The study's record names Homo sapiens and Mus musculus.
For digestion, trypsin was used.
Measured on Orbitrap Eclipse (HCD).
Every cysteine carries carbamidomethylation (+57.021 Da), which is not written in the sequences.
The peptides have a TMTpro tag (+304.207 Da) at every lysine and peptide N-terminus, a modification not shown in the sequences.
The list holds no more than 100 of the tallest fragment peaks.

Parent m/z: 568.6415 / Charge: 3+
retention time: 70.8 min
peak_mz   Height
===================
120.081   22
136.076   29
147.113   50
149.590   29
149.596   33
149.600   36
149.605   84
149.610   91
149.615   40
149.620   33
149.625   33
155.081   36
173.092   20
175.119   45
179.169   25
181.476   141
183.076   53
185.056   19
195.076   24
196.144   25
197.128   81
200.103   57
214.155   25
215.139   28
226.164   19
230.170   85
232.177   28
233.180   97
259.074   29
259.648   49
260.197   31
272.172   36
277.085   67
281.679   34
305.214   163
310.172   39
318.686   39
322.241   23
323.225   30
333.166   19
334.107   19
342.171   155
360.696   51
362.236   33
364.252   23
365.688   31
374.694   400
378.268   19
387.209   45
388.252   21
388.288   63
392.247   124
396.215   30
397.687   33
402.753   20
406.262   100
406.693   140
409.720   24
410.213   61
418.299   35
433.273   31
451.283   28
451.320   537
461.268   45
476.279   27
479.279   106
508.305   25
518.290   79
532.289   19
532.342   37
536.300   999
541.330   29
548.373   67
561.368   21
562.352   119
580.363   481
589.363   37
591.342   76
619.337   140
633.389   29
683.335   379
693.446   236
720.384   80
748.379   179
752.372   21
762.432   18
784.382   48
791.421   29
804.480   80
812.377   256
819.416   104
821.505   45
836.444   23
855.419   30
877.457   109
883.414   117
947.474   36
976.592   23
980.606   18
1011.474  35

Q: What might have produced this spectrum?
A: SSGM[+15.9949]EAQLEK, 0.99

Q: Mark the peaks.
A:
200.103: AQ internal
226.164: y1++
259.074: M[+15.9949]E-H2O internal
277.085: M[+15.9949]E internal
281.679: y2-H2O++
305.214: tag ion
334.107: GM[+15.9949]E internal
364.252: a1
392.247: b1
451.283: a2
451.320: y1
461.268: b2-H2O
479.279: b2
508.305: a3
518.290: b3-H2O
536.300: b3
562.352: y2-H2O
580.363: y2
619.337: b4-CH4SO
683.335: b4
693.446: y3
748.379: b5-CH4SO
784.382: a5
804.480: y4-NH3
812.377: b5
819.416: b6-CH4SO
821.505: y4
855.419: a6
883.414: b6
947.474: b7-CH4SO
1011.474: b7

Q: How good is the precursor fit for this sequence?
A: Theoretical m/z = 568.6425, thus error = -1.8 ppm.

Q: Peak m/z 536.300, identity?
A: m/z 536.300, ion b3, the first 3 residues (SSG), charge 1+.

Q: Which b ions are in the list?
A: b1, b2, b3, b4, b5, b6 and b7.

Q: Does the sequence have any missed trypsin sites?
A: None were missed.